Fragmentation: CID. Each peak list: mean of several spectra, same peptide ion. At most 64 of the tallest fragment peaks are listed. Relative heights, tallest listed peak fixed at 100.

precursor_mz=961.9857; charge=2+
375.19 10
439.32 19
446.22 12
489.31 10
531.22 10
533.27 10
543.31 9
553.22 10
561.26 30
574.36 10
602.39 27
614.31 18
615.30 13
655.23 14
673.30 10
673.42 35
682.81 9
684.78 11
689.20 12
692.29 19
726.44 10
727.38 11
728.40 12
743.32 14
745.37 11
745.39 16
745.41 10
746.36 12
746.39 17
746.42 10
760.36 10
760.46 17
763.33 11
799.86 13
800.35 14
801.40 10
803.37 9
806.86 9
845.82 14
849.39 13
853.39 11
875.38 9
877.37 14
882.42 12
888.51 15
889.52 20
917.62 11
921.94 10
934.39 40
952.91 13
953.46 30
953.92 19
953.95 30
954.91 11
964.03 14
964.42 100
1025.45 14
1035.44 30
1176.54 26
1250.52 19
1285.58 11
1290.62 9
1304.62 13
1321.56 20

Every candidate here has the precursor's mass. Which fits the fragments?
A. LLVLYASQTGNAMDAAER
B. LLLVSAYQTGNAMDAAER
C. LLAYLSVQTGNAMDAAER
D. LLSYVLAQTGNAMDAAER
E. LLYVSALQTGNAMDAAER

The answer is A. The counts of b and y ions that match are 15 for A, 11 for B, 11 for C, 10 for D and 11 for E.

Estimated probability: 0.99
Matched peaks: 375.19 (y3 +AER), 446.22 (y4 +A), 561.26 (y5 +D), 692.29 (y6 +M), 763.33 (y7 +A), 877.37 (y8 +N), 934.39 (y9 +G), 1035.44 (y10 +T), 1250.52 (y12 +SQ), 1321.56 (y13 +A), 439.32 (b4), 602.39 (b5 +Y), 673.42 (b6 +A), 760.46 (b7 +S), 888.51 (b8 +Q), 953.46 (parent-NH3^2), 489.31 (internal LVLY)